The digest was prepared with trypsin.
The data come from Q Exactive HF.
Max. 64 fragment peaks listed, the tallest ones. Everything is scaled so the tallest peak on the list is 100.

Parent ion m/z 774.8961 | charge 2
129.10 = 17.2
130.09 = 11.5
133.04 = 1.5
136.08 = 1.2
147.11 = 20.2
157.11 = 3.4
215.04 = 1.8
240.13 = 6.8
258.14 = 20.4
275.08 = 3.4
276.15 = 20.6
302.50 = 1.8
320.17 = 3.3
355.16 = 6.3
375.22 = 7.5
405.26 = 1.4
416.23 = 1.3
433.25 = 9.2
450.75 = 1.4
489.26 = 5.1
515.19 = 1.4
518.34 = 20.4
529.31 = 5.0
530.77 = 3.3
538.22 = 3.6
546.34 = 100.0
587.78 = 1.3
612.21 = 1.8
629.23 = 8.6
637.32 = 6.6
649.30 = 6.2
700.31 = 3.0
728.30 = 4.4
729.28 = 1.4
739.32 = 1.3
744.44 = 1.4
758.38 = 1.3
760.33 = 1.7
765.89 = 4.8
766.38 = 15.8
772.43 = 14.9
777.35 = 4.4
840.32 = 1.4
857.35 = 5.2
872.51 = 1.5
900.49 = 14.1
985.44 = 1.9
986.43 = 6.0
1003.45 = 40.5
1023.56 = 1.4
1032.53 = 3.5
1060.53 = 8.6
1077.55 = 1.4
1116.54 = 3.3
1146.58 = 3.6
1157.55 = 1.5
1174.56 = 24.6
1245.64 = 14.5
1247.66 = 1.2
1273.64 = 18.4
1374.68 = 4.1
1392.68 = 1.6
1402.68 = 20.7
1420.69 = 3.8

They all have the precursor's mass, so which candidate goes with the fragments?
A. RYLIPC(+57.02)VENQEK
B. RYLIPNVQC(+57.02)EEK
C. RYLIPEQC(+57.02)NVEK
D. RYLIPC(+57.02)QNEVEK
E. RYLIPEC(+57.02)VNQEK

C. Matched b and y ions per candidate: 11 for A, 11 for B, 22 for C, 14 for D and 13 for E.

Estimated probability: 99%
Peak assignments: 129.10 [y1-H2O] | 130.09 [y1-NH3] | 133.04 [imm. C(cam)] | 136.08 [imm. Y] | 147.11 [y1] | 258.14 [y2-H2O] | 275.08 [int. C(+57.02)N] | 276.15 [y2] | 320.17 [b2] | 355.16 [int. PEQ] | 375.22 [y3] | 405.26 [a3] | 416.23 [b3-NH3] | 433.25 [b3] | 450.75 [b7++] | 489.26 [y4] | 515.19 [int. PEQC(+57.02)] | 518.34 [a4] | 529.31 [b4-NH3] | 530.77 [b8++] | 546.34 [b4] | 587.78 [b9++] | 629.23 [int. PEQC(+57.02)N] | 637.32 [b10++] | 649.30 [y5] | 728.30 [int. PEQC(+57.02)NV] | 744.44 [a6] | 760.33 [y6-NH3] | 765.89 [prec-H2O++] | 766.38 [prec-NH3++] | 772.43 [b6] | 777.35 [y6] | 900.49 [b7] | 985.44 [y8-H2O] | 986.43 [y8-NH3] | 1003.45 [y8] | 1032.53 [a8] | 1060.53 [b8] | 1116.54 [y9] | 1146.58 [a9] | 1157.55 [b9-NH3] | 1174.56 [b9] | 1245.64 [a10] | 1273.64 [b10] | 1374.68 [y11-H2O] | 1392.68 [y11] | 1402.68 [b11]